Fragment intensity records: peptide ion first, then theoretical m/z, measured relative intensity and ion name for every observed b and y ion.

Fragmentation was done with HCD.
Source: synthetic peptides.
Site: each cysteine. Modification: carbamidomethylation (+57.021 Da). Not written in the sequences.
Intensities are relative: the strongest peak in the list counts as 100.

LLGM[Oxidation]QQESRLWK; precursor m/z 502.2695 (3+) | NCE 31
[147.113 13] "y(1)"
[227.175 18] "b(2)"
[284.197 4] "b(3)"
[333.192 7] "y(2)"
[345.208 3] "y(5)++"
[446.276 2] "y(3)"
[530.266 2] "b(9)++"
[537.788 8] "y(8)++"
[611.306 8] "y(9)++"
[639.817 100] "y(10)++"
[689.409 6] "y(5)"
[696.359 36] "y(11)++"
[818.452 7] "y(6)"
[1059.525 1] "b(9)"
[1074.569 4] "y(8)"

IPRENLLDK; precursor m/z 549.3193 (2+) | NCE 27
[147.113 68] "y(1)"
[211.144 1] "b(2)"
[262.140 88] "y(2)"
[305.669 3] "b(5)++"
[362.211 8] "b(6)++"
[367.245 3] "b(3)"
[375.224 15] "y(3)"
[418.753 2] "b(7)++"
[444.251 6] "y(7)++"
[476.267 25] "b(8)++"
[488.308 4] "y(4)"
[492.777 65] "y(8)++"
[496.288 4] "b(4)"
[602.351 5] "y(5)"
[610.331 15] "b(5)"
[723.415 54] "b(6)"
[731.393 3] "y(6)"
[836.499 90] "b(7)"
[887.495 4] "y(7)"
[951.526 100] "b(8)"
[984.547 15] "y(8)"

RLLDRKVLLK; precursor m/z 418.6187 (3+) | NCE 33
[147.113 83] "y(1)"
[260.197 21] "y(2)"
[270.192 5] "b(2)"
[327.706 12] "b(5)++"
[373.281 3] "y(3)"
[378.776 10] "y(6)++"
[383.277 8] "b(3)"
[391.753 32] "b(6)++"
[441.288 47] "b(7)++"
[497.830 100] "b(8)++"
[554.372 73] "b(9)++"
[600.444 3] "y(5)"
[654.405 4] "b(5)"

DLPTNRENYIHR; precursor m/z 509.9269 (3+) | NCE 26
[229.118 6] "b(2)"
[425.262 1] "y(3)"
[551.281 3] "y(8)++"
[601.805 9] "y(9)++"
[650.331 100] "y(10)++"

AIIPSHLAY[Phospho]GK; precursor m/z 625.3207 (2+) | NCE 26
[147.113 1] "y(1)"
[185.128 36] "b(2)"
[204.134 2] "y(2)"
[298.213 14] "b(3)"
[384.676 4] "y(6)++"
[428.192 2] "y(7)++"
[447.164 2] "y(3)"
[476.718 100] "y(8)++"
[518.201 5] "y(4)"
[533.260 48] "y(9)++"
[589.802 1] "y(10)++"
[619.356 1] "b(6)"
[631.285 4] "y(5)"
[732.440 1] "b(7)"
[768.344 3] "y(6)"
[803.477 1] "b(8)"
[855.376 5] "y(7)"
[952.429 86] "y(8)"
[1046.507 1] "b(9)"
[1065.513 7] "y(9)"
[1103.529 1] "b(10)"

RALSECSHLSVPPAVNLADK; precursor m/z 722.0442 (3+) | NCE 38
[147.113 26] "y(1)"
[262.140 21] "y(2)"
[333.177 18] "y(3)"
[341.230 2] "b(3)"
[414.235 9] "y(8)++"
[428.262 3] "b(4)"
[446.261 6] "y(4)"
[462.761 15] "y(9)++"
[471.217 89] "b(8)++"
[512.295 3] "y(10)++"
[527.759 25] "b(9)++"
[557.304 21] "b(5)"
[560.304 18] "y(5)"
[571.275 48] "b(10)++"
[620.809 22] "b(11)++"
[659.372 11] "y(6)"
[669.335 11] "b(12)++"
[717.335 20] "b(6)"
[730.409 4] "y(7)"
[753.380 4] "b(14)++"
[804.367 92] "b(7)"
[827.462 27] "y(8)"
[924.515 100] "y(9)"
[941.426 26] "b(8)"
[1141.542 12] "b(10)"
[1240.610 22] "b(11)"

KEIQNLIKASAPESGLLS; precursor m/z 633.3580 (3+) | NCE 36
[106.050 33] "y(1)"
[219.134 100] "y(2)"
[258.145 14] "b(2)"
[307.169 2] "b(5)++"
[363.711 4] "b(6)++"
[371.229 23] "b(3)"
[499.287 10] "b(4)"
[519.819 6] "b(9)++"
[563.335 4] "b(10)++"
[598.854 51] "b(11)++"
[613.330 13] "b(5)"
[647.380 4] "b(12)++"
[702.367 2] "y(7)"
[711.901 18] "b(13)++"
[726.414 28] "b(6)"
[755.417 5] "b(14)++"
[783.928 54] "b(15)++"
[839.499 46] "b(7)"
[840.470 35] "b(16)++"
[967.594 4] "b(8)"
[1038.631 2] "b(9)"
[1125.663 2] "b(10)"
[1196.700 8] "b(11)"

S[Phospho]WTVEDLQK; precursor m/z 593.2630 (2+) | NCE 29
[147.113 44] "y(1)"
[275.171 15] "y(2)"
[354.085 28] "b(2)"
[388.255 27] "y(3)"
[455.133 11] "b(3)"
[503.282 28] "y(4)"
[632.325 94] "y(5)"
[731.393 80] "y(6)"
[832.441 100] "y(7)"
[1018.520 6] "y(8)"

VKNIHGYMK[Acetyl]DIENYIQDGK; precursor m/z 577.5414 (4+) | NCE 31
[147.113 11] "y(1)"
[204.134 21] "y(2)"
[228.171 6] "b(2)"
[319.161 21] "y(3)"
[410.210 14] "b(10)+++"
[447.220 39] "y(4)"
[455.298 3] "b(4)"
[472.245 6] "b(8)++"
[557.297 21] "b(9)++"
[560.304 53] "y(5)"
[592.357 14] "b(5)"
[614.811 100] "b(10)++"
[671.353 20] "b(11)++"
[723.367 23] "y(6)"
[735.874 11] "b(12)++"
[792.896 14] "b(13)++"
[812.441 7] "b(7)"
[837.410 32] "y(7)"
[874.427 6] "b(14)++"
[943.482 7] "b(8)"
[966.453 11] "y(8)"
[1113.587 3] "b(9)"
[1228.614 9] "b(10)"

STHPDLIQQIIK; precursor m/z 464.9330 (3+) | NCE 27
[147.113 13] "y(1)"
[260.197 10] "y(2)"
[269.616 2] "b(5)++"
[315.203 4] "y(5)++"
[326.146 9] "b(3)"
[371.745 3] "y(6)++"
[373.281 8] "y(3)"
[382.701 3] "b(7)++"
[446.730 3] "b(8)++"
[501.340 18] "y(4)"
[510.759 4] "b(9)++"
[534.327 2] "y(9)++"
[538.226 17] "b(5)"
[567.301 1] "b(10)++"
[602.856 1] "y(10)++"
[629.398 67] "y(5)"
[651.310 100] "b(6)"
[742.482 6] "y(6)"
[764.394 16] "b(7)"
[892.452 3] "b(8)"
[1020.511 3] "b(9)"
[1133.595 1] "b(10)"

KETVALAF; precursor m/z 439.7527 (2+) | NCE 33
[166.086 100] "y(1)"
[237.123 26] "y(2)"
[258.145 8] "b(2)"
[359.193 4] "b(3)"
[458.261 6] "b(4)"
[529.298 29] "b(5)"
[642.382 30] "b(6)"
[713.419 9] "b(7)"

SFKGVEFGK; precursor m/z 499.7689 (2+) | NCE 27
[147.113 10] "y(1)"
[204.134 15] "y(2)"
[235.108 17] "b(2)"
[351.203 24] "y(3)"
[363.203 3] "b(3)"
[382.719 81] "y(7)++"
[420.224 5] "b(4)"
[456.253 21] "y(8)++"
[480.245 12] "y(4)"
[519.293 6] "b(5)"
[579.314 6] "y(5)"
[636.335 100] "y(6)"
[648.335 10] "b(6)"
[764.430 60] "y(7)"
[795.404 4] "b(7)"
[852.425 3] "b(8)"
[911.499 1] "y(8)"

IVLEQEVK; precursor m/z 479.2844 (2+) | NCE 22
[147.113 3] "y(1)"
[213.160 46] "b(2)"
[246.181 2] "y(2)"
[326.244 3] "b(3)"
[373.208 6] "y(6)++"
[422.742 2] "y(7)++"
[503.282 4] "y(4)"
[632.325 11] "y(5)"
[712.388 1] "b(6)"
[745.409 100] "y(6)"
[811.456 1] "b(7)"
[844.477 12] "y(7)"

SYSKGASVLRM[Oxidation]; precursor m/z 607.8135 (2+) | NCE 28
[251.103 33] "b(2)"
[322.154 6] "y(2)"
[338.135 11] "b(3)"
[435.238 11] "y(3)"
[439.250 39] "y(8)++"
[466.230 6] "b(4)"
[482.766 72] "y(9)++"
[523.251 11] "b(5)"
[525.291 17] "b(10)++"
[534.307 11] "y(4)"
[564.298 11] "y(10)++"
[594.288 11] "b(6)"
[621.339 28] "y(5)"
[692.376 17] "y(6)"
[749.397 100] "y(7)"
[877.492 11] "y(8)"
[964.524 22] "y(9)"